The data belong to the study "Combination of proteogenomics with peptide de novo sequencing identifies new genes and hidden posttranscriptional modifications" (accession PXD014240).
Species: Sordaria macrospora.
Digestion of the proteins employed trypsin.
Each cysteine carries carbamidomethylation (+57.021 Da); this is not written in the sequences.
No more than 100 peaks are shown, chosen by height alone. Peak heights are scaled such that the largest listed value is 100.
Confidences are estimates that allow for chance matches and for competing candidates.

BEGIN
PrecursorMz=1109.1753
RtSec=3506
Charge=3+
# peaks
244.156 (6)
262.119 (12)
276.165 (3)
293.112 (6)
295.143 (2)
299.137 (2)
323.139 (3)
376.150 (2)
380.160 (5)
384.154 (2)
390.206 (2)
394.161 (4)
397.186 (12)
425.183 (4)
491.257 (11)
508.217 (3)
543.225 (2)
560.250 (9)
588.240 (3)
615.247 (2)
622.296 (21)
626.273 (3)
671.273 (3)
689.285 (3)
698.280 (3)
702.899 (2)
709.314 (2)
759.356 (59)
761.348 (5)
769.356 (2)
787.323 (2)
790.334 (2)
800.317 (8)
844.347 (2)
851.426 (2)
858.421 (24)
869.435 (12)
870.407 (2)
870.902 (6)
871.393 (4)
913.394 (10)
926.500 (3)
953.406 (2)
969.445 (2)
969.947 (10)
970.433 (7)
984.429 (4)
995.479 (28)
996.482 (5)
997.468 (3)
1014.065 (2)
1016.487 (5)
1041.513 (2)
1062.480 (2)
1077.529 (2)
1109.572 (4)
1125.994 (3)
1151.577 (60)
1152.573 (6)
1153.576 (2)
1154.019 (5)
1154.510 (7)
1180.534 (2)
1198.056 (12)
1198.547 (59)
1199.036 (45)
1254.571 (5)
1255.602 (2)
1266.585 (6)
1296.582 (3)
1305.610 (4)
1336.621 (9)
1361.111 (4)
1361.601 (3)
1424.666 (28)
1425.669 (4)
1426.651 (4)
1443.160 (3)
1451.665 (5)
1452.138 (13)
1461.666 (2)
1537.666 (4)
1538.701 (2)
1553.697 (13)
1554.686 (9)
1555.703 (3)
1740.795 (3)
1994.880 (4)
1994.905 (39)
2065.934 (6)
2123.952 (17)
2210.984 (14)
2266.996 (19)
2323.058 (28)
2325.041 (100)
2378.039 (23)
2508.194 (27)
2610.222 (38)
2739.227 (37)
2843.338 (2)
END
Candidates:
1. GFGYYETIAGGSGAGPTWEGTDGVHVHMTNTR (confident)
Modifications: none; Molecular formula: C145H209N41O48S; Explained intensity: 48%; Cleavages seen: 21 of 31; Organism: Sordaria macrospora; Measured neutral mass: 3324.504 Da
Fragment matches: y_2 (276.17), y_3 (390.21), y_4 (491.26), y_5 (622.30), y_6 (759.36), y_7 (858.42), y_8 (995.48), y_10 (1151.58), y_11 (1266.59), y_13 (1424.67), y_14 (1553.70), y_15++ (870.41), y_17++ (969.45), y_18 (1994.91), y_19 (2065.93), y_22 (2267.00), y_24++ (1198.06), y_25 (2508.19), y_25++ (1254.57), b_3 (262.12), b_4 (425.18), b_5 (588.24), y_9-NH3 (1077.53), y_23-NH3++ (1154.02), y_24-NH3 (2378.04), y_26-NH3++ (1296.58), y_27-NH3++ (1361.11), b_7-H2O (800.32), b_8-H2O (913.39), b_9-H2O (984.43), a_4 (397.19), a_5 (560.25), internal-YE (293.11), internal-YET-H2O (376.15), internal-GYY (384.15), internal-YET (394.16), y_8 isotope (996.48), y_10 isotope (1152.57), y_10 2nd isotope (1153.58), y_13 isotope (1425.67)